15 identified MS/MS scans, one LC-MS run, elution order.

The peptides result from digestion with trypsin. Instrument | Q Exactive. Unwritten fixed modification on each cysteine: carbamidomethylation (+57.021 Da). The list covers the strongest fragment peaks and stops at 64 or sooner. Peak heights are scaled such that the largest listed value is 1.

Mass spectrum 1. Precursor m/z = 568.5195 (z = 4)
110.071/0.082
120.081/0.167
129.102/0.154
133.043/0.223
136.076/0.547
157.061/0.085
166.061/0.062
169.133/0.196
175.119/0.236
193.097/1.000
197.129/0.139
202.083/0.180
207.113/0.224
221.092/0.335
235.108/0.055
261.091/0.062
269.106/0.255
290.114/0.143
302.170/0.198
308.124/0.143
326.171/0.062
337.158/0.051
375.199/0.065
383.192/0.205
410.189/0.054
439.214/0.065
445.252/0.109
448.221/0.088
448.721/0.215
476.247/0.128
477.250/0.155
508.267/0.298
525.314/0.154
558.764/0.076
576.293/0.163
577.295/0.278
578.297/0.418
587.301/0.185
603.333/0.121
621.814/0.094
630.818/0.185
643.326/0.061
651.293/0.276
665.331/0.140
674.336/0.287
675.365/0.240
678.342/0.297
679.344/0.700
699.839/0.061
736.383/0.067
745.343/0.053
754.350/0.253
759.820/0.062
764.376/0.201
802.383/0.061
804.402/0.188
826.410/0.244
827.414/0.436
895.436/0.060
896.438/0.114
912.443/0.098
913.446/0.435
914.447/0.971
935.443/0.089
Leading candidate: MHPVEGICSSGTPVTDSQGRR
Estimated confidence: 90%
Next best: n/a
Mods: only the fixed ones
Marked peaks:
| m/z | ion |
|---|---|
| 578.297 | y11-H2O++ |
| 508.267 | y9++ |
| 674.336 | y13++ |
| 651.293 | b6 |
| 269.106 | b2 |
| 754.350 | y14++ |
| 175.119 | y1 |
| 133.043 | immonium C(cam) |
| 383.192 | internal-PVEG |
| 764.376 | b7 |
| 302.170 | y5++ |
| 587.301 | y11++ |
| 630.818 | y12++ |
| 665.331 | y13-H2O++ |
| 603.333 | y5 |
| 621.814 | y12-H2O++ |
| 110.071 | immonium H |
| 736.383 | a7 |
| 326.171 | internal-PVE |
| 802.383 | y7-NH3 |
| 745.343 | y14-H2O++ |

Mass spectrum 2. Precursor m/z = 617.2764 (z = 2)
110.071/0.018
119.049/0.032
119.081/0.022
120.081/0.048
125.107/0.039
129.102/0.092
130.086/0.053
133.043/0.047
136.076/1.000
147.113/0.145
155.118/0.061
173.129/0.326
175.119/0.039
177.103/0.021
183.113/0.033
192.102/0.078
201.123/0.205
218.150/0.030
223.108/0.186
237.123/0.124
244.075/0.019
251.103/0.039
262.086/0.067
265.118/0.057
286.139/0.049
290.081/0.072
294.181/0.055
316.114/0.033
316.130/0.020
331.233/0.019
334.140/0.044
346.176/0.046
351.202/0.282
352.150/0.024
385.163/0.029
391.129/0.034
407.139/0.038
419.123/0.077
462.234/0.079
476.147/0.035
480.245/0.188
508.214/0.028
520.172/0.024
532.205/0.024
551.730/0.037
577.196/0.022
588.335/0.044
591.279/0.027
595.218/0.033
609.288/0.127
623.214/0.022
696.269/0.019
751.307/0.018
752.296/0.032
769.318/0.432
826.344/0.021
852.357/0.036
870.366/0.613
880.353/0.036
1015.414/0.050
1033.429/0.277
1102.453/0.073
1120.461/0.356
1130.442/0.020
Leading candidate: LSYTCEEGFK
Estimated confidence: 99%
Next best: n/a
Mods: only the fixed ones
Marked peaks:
| m/z | ion |
|---|---|
| 136.076 | immonium Y |
| 870.366 | y7 |
| 769.318 | y6 |
| 1120.461 | y9 |
| 173.129 | a2 |
| 351.202 | y3 |
| 1033.429 | y8 |
| 201.123 | b2 |
| 480.245 | y4 |
| 223.108 | internal-SY-CO |
| 147.113 | y1 |
| 609.288 | y5 |
| 237.123 | internal-YT-CO |
| 129.102 | y1-H2O |
| 462.234 | y4-H2O |
| 419.123 | internal-CEE |
| 1102.453 | y9-H2O |
| 290.081 | internal-CE |
| 262.086 | internal-TC |
| 265.118 | internal-YT |
| 294.181 | y2 |
| 130.086 | y1-NH3 |
| 1015.414 | y8-H2O |
| 120.081 | immonium F |
| 133.043 | immonium C(cam) |
| 346.176 | b3-H2O |
| 334.140 | internal-EGF |
| 251.103 | internal-SY |
| 551.730 | y9-H2O++ |
| 852.357 | y7-H2O |
| 476.147 | internal-CEEG |
| 391.129 | internal-TCE |
| 316.114 | internal-EEG |
| 183.113 | b2-H2O |
| 752.296 | y6-NH3 |
| 385.163 | y6++ |
| 508.214 | y8-H2O++ |
| 591.279 | y5-H2O |
| 520.172 | internal-TCEE |
| 352.150 | internal-SYT |
| 316.130 | internal-EGF-H2O |
| 244.075 | internal-TC-H2O |
| 751.307 | y6-H2O |

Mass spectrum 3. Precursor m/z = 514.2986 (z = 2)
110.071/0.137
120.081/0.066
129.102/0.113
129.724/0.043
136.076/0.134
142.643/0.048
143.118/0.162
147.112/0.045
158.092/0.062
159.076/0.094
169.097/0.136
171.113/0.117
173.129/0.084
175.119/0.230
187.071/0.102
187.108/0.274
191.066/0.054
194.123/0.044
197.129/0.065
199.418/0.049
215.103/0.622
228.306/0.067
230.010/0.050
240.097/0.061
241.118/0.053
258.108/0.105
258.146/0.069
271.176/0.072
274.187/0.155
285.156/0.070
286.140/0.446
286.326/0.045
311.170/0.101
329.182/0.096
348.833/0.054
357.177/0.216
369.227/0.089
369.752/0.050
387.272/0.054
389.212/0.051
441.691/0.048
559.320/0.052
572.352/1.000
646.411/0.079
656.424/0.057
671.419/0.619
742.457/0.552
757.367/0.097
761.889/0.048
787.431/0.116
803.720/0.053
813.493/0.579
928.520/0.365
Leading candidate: VDAAVGQVIR
Estimated confidence: 99%
Next best: n/a
Mods: none
Marked peaks:
| m/z | ion |
|---|---|
| 572.352 | y5 |
| 215.103 | b2 |
| 671.419 | y6 |
| 813.493 | y8 |
| 742.457 | y7 |
| 286.140 | b3 |
| 928.520 | y9 |
| 187.108 | a2 |
| 175.119 | y1 |
| 357.177 | b4 |
| 143.118 | internal-AV-CO |
| 171.113 | internal-AV |
| 258.108 | internal-DAA |
| 187.071 | internal-DA |
| 329.182 | a4 |
| 159.076 | internal-DA-CO |
| 271.176 | y2-NH3 |
| 285.156 | internal-VGQ |
| 258.146 | a3 |
| 158.092 | y1-NH3 |
| 387.272 | y3 |

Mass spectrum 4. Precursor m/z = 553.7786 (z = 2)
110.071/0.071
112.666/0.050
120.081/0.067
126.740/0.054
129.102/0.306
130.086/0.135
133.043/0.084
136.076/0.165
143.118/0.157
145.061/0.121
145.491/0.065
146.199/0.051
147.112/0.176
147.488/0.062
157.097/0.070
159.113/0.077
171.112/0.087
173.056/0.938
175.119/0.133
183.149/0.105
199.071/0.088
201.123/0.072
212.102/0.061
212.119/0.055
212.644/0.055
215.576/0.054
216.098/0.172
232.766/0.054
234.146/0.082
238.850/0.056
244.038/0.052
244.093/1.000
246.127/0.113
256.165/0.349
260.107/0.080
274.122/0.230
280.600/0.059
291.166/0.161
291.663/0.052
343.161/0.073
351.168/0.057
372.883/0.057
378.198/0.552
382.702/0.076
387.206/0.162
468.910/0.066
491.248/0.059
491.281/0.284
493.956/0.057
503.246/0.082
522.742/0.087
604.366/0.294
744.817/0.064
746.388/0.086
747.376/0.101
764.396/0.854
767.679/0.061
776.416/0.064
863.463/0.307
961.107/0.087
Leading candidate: DGAVCLLSGSK
Estimated confidence: 99%
Next best: n/a
Mods: only the fixed ones
Marked peaks:
| m/z | ion |
|---|---|
| 244.093 | b3 |
| 173.056 | b2 |
| 764.396 | y7 |
| 378.198 | y4 |
| 863.463 | y8 |
| 129.102 | y1-H2O |
| 604.366 | y6 |
| 491.281 | y5 |
| 274.122 | internal-CL |
| 147.112 | y1 |
| 216.098 | a3 |
| 387.206 | internal-CLL |
| 291.166 | y3 |
| 143.118 | internal-AV-CO |
| 130.086 | y1-NH3 |
| 145.061 | a2 |
| 246.127 | internal-CL-CO |
| 747.376 | y7-NH3 |
| 171.112 | internal-AV |
| 746.388 | y7-H2O |
| 133.043 | immonium C(cam) |
| 234.146 | y2 |
| 260.107 | internal-VC |
| 382.702 | y7++ |
| 343.161 | b4 |
| 201.123 | internal-LS |

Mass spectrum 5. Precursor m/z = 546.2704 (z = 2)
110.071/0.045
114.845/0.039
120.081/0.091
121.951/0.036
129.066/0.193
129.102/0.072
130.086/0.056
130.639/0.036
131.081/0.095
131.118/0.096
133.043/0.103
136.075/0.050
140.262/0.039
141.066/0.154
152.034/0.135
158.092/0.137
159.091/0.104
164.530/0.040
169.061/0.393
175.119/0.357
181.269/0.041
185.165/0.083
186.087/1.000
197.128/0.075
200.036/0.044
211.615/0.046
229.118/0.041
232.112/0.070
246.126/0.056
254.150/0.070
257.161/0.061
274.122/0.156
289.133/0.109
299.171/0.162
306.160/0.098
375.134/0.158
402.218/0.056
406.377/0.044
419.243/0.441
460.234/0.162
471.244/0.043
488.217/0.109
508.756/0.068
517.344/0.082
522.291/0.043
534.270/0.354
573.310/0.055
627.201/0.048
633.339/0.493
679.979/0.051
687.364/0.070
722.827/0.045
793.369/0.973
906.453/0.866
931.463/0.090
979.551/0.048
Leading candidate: GQLCVDLMR
Estimated confidence: 99%
Next best: n/a
Mods: only the fixed ones
Marked peaks:
| m/z | ion |
|---|---|
| 186.087 | b2 |
| 793.369 | y6 |
| 906.453 | y7 |
| 633.339 | y5 |
| 419.243 | y3 |
| 169.061 | b2-NH3 |
| 175.119 | y1 |
| 534.270 | y4 |
| 299.171 | b3 |
| 375.134 | internal-CVD |
| 274.122 | internal-LC |
| 158.092 | a2 |
| 488.217 | internal-LCVD |
| 289.133 | y2-NH3 |
| 133.043 | immonium C(cam) |
| 306.160 | y2 |
| 508.756 | y8-H2O++ |
| 402.218 | y3-NH3 |
| 246.126 | internal-LC-CO |
| 229.118 | internal-DL |

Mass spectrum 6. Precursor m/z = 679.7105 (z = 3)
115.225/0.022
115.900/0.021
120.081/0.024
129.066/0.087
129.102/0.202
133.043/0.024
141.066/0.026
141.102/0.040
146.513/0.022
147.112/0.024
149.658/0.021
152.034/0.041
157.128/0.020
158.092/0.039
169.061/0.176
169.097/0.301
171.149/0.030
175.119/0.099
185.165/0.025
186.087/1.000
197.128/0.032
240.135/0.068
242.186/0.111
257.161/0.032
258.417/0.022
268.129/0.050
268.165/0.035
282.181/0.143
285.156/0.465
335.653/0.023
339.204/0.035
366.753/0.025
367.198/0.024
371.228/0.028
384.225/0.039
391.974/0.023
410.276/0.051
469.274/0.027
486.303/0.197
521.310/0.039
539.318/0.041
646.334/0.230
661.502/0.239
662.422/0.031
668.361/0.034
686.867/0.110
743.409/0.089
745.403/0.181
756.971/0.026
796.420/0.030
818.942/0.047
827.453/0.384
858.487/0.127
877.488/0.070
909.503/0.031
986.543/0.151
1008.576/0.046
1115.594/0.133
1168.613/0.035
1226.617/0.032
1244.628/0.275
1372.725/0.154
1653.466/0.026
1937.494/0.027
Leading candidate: GQVVPALKEEQLVCPITR
Estimated confidence: 99%
Next best: n/a
Mods: only the fixed ones
Marked peaks:
| m/z | ion |
|---|---|
| 186.087 | b2 |
| 285.156 | b3 |
| 827.453 | y14++ |
| 169.097 | internal-PA |
| 1244.628 | y10 |
| 646.334 | y5 |
| 486.303 | y4 |
| 745.403 | y6 |
| 169.061 | b2-NH3 |
| 1372.725 | y11 |
| 986.543 | y8 |
| 282.181 | internal-PAL |
| 1115.594 | y9 |
| 858.487 | y7 |
| 242.186 | internal-LK |
| 686.867 | y11++ |
| 175.119 | y1 |
| 743.409 | y12++ |
| 410.276 | internal-PALK |
| 268.129 | b3-NH3 |
| 818.942 | y14-NH3++ |
| 539.318 | internal-PALKE |
| 141.102 | internal-PA-CO |
| 384.225 | b4 |
| 158.092 | a2 |
| 268.165 | internal-VPA |
| 668.361 | internal-PALKEE |
| 197.128 | internal-VP |
| 1226.617 | y10-H2O |
| 257.161 | a3 |
| 371.228 | internal-LKE |
| 469.274 | y4-NH3 |
| 133.043 | immonium C(cam) |
| 367.198 | b4-NH3 |

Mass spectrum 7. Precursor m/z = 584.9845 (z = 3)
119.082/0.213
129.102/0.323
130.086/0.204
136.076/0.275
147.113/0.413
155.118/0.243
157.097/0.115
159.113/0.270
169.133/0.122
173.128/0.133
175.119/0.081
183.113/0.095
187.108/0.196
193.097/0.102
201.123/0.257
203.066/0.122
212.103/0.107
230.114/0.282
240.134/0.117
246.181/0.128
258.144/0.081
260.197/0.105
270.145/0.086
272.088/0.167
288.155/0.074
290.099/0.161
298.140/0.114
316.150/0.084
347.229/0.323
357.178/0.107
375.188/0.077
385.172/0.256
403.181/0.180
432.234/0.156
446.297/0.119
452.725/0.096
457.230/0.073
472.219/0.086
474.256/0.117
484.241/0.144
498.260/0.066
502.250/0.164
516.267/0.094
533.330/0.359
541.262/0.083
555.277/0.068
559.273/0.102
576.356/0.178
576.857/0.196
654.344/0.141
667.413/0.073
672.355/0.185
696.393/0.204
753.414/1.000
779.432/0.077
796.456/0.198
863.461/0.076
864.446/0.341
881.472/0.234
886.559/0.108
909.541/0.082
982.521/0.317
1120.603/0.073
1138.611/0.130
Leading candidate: VSDSLIGVTQGYSVTVK
Estimated confidence: 99%
Next best: n/a
Mods: none
Marked peaks:
| m/z | ion |
|---|---|
| 753.414 | y7 |
| 147.113 | y1 |
| 533.330 | y5 |
| 864.446 | y8-NH3 |
| 129.102 | y1-H2O |
| 347.229 | y3 |
| 982.521 | y9 |
| 230.114 | internal-TQ |
| 136.076 | immonium Y |
| 159.113 | a2 |
| 201.123 | internal-SL |
| 881.472 | y8 |
| 696.393 | y6 |
| 130.086 | y1-NH3 |
| 187.108 | b2 |
| 672.355 | b7 |
| 403.181 | internal-SDSL |
| 272.088 | internal-SDS-H2O |
| 502.250 | b5 |
| 290.099 | internal-SDS |
| 432.234 | y8-H2O++ |
| 484.241 | b5-H2O |
| 654.344 | b7-H2O |
| 173.128 | internal-SL-CO |
| 1138.611 | y11 |
| 246.181 | y2 |
| 203.066 | internal-SD |
| 446.297 | y4 |
| 474.256 | a5 |
| 240.134 | internal-GVT-H2O |
| 157.097 | internal-GV |
| 298.140 | internal-DSL-H2O |
| 212.103 | internal-TQ-H2O |
| 183.113 | internal-SL-H2O |
| 270.145 | internal-SVT-H2O |
| 316.150 | internal-DSL |
| 258.144 | internal-GVT |
| 863.461 | y8-H2O |
| 288.155 | internal-SVT |
| 1120.603 | y11-H2O |

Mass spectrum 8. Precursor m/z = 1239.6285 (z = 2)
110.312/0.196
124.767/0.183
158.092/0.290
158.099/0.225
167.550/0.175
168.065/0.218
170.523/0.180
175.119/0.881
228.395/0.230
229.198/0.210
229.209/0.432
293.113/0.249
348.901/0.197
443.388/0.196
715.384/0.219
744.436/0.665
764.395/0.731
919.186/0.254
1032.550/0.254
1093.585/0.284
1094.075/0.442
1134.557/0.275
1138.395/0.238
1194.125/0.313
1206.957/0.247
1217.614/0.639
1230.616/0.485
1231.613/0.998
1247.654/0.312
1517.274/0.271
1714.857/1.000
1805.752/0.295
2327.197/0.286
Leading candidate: YETTIRPICLPCTEGSIQALR
Estimated confidence: 90%
Next best: n/a
Mods: only the fixed ones
Marked peaks:
| m/z | ion |
|---|---|
| 1714.857 | y15 |
| 1231.613 | y11 |
| 175.119 | y1 |
| 764.395 | b6 |
| 744.436 | y7 |
| 1230.616 | prec-H2O++ |
| 1247.654 | b10 |
| 158.092 | y1-NH3 |
| 1093.585 | y19++ |
| 1134.557 | b9 |
| 293.113 | b2 |

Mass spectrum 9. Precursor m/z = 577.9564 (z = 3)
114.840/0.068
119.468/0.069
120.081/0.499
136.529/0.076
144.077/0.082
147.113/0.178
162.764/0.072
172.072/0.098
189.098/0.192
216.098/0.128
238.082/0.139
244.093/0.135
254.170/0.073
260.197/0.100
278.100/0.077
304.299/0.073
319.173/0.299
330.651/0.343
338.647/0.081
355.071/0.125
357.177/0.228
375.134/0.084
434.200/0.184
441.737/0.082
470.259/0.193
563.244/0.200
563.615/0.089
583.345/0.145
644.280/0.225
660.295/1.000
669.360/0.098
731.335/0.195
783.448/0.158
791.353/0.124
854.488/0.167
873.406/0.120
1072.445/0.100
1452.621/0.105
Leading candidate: NELLLFEAAAPEDSGR
Estimated confidence: 99%
Next best: n/a
Mods: none
Marked peaks:
| m/z | ion |
|---|---|
| 660.295 | y6 |
| 120.081 | immonium F |
| 330.651 | y6++ |
| 319.173 | y3 |
| 357.177 | b3 |
| 563.244 | y5 |
| 731.335 | y7 |
| 470.259 | b4 |
| 434.200 | y4 |
| 583.345 | b5 |
| 244.093 | b2 |
| 216.098 | a2 |
| 873.406 | y9 |

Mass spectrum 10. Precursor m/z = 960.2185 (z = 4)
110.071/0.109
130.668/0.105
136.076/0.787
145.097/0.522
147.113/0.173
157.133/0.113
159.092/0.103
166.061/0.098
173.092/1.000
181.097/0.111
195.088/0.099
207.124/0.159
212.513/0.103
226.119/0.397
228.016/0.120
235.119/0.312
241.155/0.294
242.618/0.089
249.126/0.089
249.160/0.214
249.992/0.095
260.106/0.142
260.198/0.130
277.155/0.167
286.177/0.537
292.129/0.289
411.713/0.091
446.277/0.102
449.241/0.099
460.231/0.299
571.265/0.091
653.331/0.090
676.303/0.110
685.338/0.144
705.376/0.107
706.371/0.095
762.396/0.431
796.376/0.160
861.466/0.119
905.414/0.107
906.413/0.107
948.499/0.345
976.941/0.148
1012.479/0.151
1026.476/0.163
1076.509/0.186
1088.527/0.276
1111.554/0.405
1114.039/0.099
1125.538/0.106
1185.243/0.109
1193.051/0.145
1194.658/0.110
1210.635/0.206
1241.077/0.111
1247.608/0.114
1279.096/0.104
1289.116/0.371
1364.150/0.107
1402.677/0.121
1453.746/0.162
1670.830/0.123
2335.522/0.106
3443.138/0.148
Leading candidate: TAIYQPQPHPQPPPYGHCVTDSGVVYSVGMQWLK
Estimated confidence: 90%
Next best: n/a
Mods: only the fixed ones
Marked peaks:
| m/z | ion |
|---|---|
| 173.092 | b2 |
| 136.076 | immonium Y |
| 286.177 | b3 |
| 145.097 | a2 |
| 762.396 | y6 |
| 1111.554 | y9 |
| 226.119 | internal-QP |
| 1289.116 | y23++ |
| 948.499 | y8 |
| 235.119 | internal-PH |
| 460.231 | internal-PQPH |
| 292.129 | internal-YQ |
| 249.160 | internal-IY-CO |
| 1210.635 | y10 |
| 1076.509 | b19-NH3++ |
| 147.113 | y1 |
| 277.155 | internal-IY |
| 1026.476 | b18-H2O++ |
| 1453.746 | y13 |
| 207.124 | internal-PH-CO |
| 1193.051 | b21++ |
| 685.338 | internal-PQPHPQ |
| 260.106 | internal-CV |
| 260.198 | y2 |
| 861.466 | y7 |
| 110.071 | immonium H |
| 705.376 | y5 |
| 1364.150 | b25++ |
| 159.092 | immonium W |
| 446.277 | y3 |
| 195.088 | internal-GH |
| 449.241 | b4 |

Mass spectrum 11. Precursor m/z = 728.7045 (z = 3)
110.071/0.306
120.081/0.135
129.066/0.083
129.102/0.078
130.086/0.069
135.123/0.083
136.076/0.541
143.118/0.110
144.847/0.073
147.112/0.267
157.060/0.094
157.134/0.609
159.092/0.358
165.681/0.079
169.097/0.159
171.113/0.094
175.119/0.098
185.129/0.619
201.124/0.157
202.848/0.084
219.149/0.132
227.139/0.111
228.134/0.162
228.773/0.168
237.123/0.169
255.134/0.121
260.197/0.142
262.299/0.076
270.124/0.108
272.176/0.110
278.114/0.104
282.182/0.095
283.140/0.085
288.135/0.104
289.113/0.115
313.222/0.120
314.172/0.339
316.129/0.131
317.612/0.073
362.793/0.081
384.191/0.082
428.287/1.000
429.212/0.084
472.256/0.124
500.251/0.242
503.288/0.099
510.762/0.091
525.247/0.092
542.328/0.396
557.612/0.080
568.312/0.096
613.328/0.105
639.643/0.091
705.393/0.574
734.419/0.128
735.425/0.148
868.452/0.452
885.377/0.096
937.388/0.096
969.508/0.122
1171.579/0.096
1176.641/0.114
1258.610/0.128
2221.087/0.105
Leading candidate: ALEWLGGISSGGSTYYNPALK
Estimated confidence: 99%
Next best: n/a
Mods: none
Marked peaks:
| m/z | ion |
|---|---|
| 428.287 | y4 |
| 185.129 | b2 |
| 157.134 | a2 |
| 705.393 | y6 |
| 136.076 | immonium Y |
| 868.452 | y7 |
| 542.328 | y5 |
| 159.092 | immonium W |
| 314.172 | b3 |
| 147.112 | y1 |
| 500.251 | b4 |
| 228.134 | internal-LGG |
| 169.097 | internal-PA |
| 201.124 | internal-IS |
| 260.197 | y2 |
| 316.129 | internal-EW |
| 472.256 | a4 |
| 969.508 | y8 |
| 313.222 | y3-H2O |
| 289.113 | internal-SSGG |
| 143.118 | internal-LG-CO |
| 613.328 | b5 |
| 278.114 | internal-YN |
| 288.135 | internal-EW-CO |
| 282.182 | internal-PAL |
| 171.113 | internal-LG |
| 283.140 | internal-NPA |
| 429.212 | internal-LEW |
| 129.102 | y1-H2O |
| 130.086 | y1-NH3 |

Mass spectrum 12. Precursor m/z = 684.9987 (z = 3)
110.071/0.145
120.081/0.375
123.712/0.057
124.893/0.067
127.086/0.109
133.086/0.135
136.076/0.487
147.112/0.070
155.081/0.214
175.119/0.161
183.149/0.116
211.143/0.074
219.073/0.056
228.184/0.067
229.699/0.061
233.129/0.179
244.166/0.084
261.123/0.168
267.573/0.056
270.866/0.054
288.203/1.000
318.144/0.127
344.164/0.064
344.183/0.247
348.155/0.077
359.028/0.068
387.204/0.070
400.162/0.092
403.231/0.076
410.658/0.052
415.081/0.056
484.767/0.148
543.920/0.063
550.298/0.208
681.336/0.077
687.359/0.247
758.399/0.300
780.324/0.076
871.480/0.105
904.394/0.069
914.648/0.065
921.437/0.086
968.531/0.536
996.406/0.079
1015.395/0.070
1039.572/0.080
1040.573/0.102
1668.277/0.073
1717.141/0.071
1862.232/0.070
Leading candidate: YPGPYSDFSAPLAHFDLR
Estimated confidence: 99%
Next best: n/a
Mods: none
Marked peaks:
| m/z | ion |
|---|---|
| 288.203 | y2 |
| 968.531 | y8 |
| 136.076 | immonium Y |
| 120.081 | immonium F |
| 758.399 | y6 |
| 344.183 | y5++ |
| 687.359 | y5 |
| 155.081 | internal-PG |
| 550.298 | y4 |
| 233.129 | a2 |
| 261.123 | b2 |
| 175.119 | y1 |
| 484.767 | y8++ |
| 110.071 | immonium H |
| 318.144 | b3 |
| 183.149 | internal-PL-CO |
| 127.086 | internal-PG-CO |
| 871.480 | y7 |
| 1040.573 | y9 iso1 |
| 400.162 | internal-HFD |
| 1039.572 | y9 |
| 996.406 | b9-H2O |
| 348.155 | internal-PYS |
| 681.336 | internal-PLAHFD |
| 780.324 | b7 |
| 403.231 | y3 |
| 211.143 | internal-PL |

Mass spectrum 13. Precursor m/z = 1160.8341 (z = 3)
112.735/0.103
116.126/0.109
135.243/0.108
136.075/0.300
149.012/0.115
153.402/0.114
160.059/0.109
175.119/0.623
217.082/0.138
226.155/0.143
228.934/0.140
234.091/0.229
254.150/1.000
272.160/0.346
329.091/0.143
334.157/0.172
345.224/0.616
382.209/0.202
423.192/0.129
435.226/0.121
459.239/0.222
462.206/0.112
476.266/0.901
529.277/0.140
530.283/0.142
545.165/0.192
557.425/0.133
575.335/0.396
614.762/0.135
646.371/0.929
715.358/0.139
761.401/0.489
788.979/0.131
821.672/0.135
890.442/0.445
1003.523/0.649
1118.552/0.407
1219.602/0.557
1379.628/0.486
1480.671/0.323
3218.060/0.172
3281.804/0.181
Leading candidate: GTIYPVGQFWEEGCDTCTCTDLEDAVMGLR
Estimated confidence: 90%
Next best: n/a
Mods: only the fixed ones
Marked peaks:
| m/z | ion |
|---|---|
| 254.150 | b3-H2O |
| 646.371 | y6 |
| 476.266 | y4 |
| 1003.523 | y9 |
| 175.119 | y1 |
| 345.224 | y3 |
| 1219.602 | y11 |
| 761.401 | y7 |
| 1379.628 | y12 |
| 890.442 | y8 |
| 1118.552 | y10 |
| 575.335 | y5 |
| 272.160 | b3 |
| 1480.671 | y13 |
| 136.075 | immonium Y |
| 459.239 | y4-NH3 |
| 382.209 | internal-PVGQ |
| 334.157 | internal-FW |
| 529.277 | internal-PVGQF |
| 715.358 | internal-PVGQFW |
| 217.082 | internal-DT |
| 435.226 | b4 |

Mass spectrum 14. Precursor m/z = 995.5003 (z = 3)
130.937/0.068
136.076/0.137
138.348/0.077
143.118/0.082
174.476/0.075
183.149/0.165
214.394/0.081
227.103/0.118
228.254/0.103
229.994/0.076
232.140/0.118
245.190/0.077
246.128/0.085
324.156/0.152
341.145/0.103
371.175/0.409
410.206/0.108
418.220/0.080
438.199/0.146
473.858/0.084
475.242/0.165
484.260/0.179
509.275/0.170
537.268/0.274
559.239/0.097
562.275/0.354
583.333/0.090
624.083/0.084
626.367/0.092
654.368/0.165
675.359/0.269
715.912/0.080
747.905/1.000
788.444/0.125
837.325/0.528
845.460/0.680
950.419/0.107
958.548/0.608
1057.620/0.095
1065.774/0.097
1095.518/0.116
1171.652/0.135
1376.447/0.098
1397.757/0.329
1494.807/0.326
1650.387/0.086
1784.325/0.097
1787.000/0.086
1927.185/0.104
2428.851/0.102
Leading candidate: VAPICLPGTSSEYDPPENVLGLISGWGR
Estimated confidence: 90%
Next best: n/a
Mods: only the fixed ones
Marked peaks:
| m/z | ion |
|---|---|
| 747.905 | y14++ |
| 845.460 | y8 |
| 958.548 | y9 |
| 371.175 | internal-PIC |
| 562.275 | y5 |
| 1397.757 | y13 |
| 1494.807 | y14 |
| 537.268 | internal-PPENV |
| 675.359 | y6 |
| 484.260 | internal-PICL |
| 654.368 | b6 |
| 475.242 | y4 |
| 324.156 | internal-PPE |
| 438.199 | internal-PPEN |
| 136.076 | immonium Y |
| 1171.652 | y11 |
| 788.444 | y7 |
| 232.140 | y2 |
| 227.103 | internal-PE |
| 341.145 | internal-PEN |
| 559.239 | internal-PGTSSE |
| 1057.620 | y10 |
| 626.367 | a6 |
| 143.118 | a2 |
| 418.220 | y3 |

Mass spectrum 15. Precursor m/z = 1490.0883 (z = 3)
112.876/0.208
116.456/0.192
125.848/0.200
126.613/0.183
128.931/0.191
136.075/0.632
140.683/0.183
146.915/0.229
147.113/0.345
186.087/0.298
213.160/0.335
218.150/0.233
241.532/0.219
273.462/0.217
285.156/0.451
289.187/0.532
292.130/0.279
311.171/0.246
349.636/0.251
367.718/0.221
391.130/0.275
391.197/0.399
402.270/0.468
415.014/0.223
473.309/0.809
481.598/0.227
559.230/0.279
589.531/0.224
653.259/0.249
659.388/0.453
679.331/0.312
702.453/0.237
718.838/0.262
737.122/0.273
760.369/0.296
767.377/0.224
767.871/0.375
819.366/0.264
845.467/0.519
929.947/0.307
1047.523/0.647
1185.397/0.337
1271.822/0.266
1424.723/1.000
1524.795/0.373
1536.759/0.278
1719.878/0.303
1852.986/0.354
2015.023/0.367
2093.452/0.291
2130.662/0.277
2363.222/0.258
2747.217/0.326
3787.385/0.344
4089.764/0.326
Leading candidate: VYQM(ox)DVQQELQRYLFLVGQVYNTLVTYISDWWALAAK
Estimated confidence: 90%
Next best: n/a
Mods: oxidation on M4
Marked peaks:
| m/z | ion |
|---|---|
| 1424.723 | y12 |
| 473.309 | y5 |
| 1047.523 | y9 |
| 136.075 | immonium Y |
| 289.187 | y3 |
| 845.467 | y7 |
| 402.270 | y4 |
| 659.388 | y6 |
| 285.156 | internal-VGQ |
| 391.197 | b3 |
| 767.871 | b12++ |
| 2015.023 | y17 |
| 147.113 | y1 |
| 213.160 | internal-LV |
| 186.087 | internal-GQ |
| 292.130 | internal-YQ |
| 559.230 | internal-DWWA |
| 391.130 | internal-QM(ox)D |
| 653.259 | b5 |
| 218.150 | y2 |